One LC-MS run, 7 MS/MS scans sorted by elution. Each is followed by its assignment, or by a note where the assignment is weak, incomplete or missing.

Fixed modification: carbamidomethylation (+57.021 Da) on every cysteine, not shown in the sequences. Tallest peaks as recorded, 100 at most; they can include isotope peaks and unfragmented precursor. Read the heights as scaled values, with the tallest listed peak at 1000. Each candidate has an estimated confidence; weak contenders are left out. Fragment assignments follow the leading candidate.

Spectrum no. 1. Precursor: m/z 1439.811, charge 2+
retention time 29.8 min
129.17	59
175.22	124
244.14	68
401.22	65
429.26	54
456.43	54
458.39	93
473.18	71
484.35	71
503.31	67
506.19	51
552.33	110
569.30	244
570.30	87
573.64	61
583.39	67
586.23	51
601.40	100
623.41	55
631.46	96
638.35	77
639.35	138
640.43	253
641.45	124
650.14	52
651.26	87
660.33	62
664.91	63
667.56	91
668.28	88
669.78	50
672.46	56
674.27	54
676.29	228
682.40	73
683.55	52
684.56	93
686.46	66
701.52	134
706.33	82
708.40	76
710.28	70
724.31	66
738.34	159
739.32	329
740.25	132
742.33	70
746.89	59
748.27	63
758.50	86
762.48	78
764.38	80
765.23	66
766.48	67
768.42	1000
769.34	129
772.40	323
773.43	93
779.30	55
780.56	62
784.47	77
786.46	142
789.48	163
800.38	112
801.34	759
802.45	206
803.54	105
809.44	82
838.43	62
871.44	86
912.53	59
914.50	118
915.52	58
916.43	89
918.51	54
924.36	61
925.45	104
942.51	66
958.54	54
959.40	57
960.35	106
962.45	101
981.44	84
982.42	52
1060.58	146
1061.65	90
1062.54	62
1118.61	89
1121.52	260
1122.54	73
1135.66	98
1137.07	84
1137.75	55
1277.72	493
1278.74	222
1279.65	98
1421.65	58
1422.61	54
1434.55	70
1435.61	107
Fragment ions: none
Best candidate: unassigned
Neutral mass: 2877.607 Da

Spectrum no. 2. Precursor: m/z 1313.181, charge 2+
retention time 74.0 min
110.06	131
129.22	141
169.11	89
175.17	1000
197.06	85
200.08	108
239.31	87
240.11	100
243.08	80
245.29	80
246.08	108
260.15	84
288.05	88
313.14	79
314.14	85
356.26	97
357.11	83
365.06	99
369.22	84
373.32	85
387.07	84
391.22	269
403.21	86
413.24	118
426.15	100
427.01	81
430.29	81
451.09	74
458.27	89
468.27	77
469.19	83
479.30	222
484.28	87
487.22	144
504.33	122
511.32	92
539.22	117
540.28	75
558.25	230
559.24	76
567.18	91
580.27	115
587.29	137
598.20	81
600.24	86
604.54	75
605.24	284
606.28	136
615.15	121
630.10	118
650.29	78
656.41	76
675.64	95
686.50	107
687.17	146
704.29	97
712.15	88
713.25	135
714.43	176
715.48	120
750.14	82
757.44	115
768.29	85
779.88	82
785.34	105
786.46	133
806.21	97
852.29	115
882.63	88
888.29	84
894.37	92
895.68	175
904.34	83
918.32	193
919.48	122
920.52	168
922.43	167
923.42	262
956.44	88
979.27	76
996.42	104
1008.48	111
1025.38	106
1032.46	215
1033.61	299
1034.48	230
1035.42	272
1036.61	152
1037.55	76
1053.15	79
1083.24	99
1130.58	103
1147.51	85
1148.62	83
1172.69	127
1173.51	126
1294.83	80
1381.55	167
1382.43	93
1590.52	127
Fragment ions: imm. H (110.06); a2 (129.22); y1 (175.17); y2 (288.05); b4 (313.14); y3 (403.21); b5 (426.15); y4-H2O (484.28); y6 (687.17); y7 (786.46); y8 (923.42)
Best candidate: VGVGLGTNYEEWLRQHVQGVDIR
Posterior probability: 90%
Molecular formula: C116H181N35O35; Neutral mass: 2624.347 Da

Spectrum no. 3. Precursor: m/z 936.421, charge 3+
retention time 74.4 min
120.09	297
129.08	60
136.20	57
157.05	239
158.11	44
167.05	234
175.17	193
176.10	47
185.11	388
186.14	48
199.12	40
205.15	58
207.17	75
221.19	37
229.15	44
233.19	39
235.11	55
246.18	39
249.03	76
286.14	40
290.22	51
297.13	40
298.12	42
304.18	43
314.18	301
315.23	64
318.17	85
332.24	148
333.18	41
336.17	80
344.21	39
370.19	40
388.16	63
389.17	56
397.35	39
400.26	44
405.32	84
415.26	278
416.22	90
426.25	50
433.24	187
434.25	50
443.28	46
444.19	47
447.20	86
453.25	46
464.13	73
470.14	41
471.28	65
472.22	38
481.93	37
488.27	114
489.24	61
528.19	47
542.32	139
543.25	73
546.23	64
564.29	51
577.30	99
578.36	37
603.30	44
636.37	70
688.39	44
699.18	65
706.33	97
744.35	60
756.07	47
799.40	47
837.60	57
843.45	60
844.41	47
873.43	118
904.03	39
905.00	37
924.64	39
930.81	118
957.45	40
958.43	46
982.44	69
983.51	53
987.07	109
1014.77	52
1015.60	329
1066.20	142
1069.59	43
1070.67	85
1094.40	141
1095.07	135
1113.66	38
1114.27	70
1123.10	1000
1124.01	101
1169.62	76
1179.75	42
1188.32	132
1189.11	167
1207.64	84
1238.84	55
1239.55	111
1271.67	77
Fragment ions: none
Best candidate: no peptide assigned
Neutral mass: 2806.241 Da

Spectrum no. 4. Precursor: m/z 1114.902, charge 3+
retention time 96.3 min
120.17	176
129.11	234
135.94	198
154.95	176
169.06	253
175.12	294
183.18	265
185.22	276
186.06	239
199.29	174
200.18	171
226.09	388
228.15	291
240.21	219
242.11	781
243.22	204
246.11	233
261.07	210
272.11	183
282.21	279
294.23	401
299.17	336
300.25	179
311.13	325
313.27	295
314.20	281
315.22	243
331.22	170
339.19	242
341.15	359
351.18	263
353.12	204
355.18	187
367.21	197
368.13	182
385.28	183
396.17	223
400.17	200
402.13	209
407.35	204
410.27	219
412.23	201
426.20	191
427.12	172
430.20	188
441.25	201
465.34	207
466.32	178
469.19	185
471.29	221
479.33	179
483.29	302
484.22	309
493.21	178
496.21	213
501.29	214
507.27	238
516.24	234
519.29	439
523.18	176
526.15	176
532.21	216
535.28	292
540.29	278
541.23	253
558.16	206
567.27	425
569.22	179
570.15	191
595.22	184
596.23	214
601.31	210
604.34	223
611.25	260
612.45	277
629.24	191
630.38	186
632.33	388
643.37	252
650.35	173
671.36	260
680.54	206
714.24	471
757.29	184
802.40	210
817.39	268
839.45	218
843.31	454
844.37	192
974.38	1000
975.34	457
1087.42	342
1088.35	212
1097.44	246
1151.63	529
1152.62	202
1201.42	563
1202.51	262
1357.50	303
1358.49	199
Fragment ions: none
Best candidate: none found
Neutral mass: 3341.684 Da

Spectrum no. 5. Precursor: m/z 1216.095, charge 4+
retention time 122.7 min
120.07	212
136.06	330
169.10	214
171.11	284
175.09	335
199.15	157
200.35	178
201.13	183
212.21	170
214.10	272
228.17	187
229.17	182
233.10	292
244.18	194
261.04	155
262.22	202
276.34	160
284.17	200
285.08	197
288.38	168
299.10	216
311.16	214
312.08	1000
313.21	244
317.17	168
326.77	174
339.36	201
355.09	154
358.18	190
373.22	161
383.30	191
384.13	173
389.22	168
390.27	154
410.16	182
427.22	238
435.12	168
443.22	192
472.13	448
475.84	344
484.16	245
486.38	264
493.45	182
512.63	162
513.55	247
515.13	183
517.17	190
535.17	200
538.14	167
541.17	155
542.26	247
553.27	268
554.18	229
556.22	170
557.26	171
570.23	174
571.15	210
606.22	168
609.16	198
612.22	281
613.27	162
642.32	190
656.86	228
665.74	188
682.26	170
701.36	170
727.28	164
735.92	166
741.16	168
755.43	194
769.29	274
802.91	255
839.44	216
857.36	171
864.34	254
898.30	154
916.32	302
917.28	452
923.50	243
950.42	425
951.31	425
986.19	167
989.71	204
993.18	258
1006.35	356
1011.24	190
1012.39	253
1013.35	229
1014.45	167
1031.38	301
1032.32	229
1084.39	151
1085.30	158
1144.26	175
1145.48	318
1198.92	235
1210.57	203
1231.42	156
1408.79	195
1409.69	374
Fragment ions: none
Best candidate: none found
Neutral mass: 4860.351 Da

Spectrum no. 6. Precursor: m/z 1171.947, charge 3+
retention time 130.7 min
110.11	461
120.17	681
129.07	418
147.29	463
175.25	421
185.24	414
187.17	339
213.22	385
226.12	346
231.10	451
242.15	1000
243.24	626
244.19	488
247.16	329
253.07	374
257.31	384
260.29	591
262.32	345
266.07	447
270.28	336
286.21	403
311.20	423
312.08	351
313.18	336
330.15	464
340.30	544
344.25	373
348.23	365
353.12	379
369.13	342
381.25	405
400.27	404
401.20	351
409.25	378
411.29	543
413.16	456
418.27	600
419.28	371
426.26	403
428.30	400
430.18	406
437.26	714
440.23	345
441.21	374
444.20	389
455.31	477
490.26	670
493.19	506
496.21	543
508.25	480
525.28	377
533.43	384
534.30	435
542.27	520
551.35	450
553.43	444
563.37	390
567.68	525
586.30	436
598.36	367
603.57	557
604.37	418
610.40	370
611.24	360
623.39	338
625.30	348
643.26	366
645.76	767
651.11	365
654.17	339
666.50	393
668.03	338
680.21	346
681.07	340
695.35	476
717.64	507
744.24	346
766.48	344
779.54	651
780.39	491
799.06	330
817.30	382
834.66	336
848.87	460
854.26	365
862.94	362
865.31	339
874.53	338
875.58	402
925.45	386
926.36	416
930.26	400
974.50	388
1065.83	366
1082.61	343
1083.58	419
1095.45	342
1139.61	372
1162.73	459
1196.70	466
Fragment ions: none
Best candidate: no peptide assigned
Neutral mass: 3512.819 Da

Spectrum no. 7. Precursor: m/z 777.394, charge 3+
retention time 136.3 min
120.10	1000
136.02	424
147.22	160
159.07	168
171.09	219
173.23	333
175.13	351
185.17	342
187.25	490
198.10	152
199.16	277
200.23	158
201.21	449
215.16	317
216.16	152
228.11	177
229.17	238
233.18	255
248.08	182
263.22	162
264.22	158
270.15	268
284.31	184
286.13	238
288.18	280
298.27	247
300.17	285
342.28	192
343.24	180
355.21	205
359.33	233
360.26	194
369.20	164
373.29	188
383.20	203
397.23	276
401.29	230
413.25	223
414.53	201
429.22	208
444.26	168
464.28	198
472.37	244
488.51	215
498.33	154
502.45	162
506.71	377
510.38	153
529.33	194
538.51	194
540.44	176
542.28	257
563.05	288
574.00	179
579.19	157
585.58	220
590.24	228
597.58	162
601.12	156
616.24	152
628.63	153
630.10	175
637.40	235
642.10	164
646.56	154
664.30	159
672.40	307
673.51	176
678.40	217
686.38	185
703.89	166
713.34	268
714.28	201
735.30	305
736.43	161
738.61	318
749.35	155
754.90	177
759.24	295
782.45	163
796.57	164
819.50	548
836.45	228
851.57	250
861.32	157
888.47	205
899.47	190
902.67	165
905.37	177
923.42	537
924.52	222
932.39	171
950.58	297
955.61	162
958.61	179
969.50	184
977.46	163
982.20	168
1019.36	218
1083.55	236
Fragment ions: none
Best candidate: no reliable match
Neutral mass: 2329.160 Da

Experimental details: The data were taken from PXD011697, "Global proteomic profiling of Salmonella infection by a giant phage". The sample material stems from Salmonella phage SPN3US. Experimental condition: material: cells; medium: M9CA medium with glucose. Digest: trypsin. Instrument = Orbitrap Fusion Lumos. Low-resolution MS/MS; allow 0.5 m/z on fragment masses.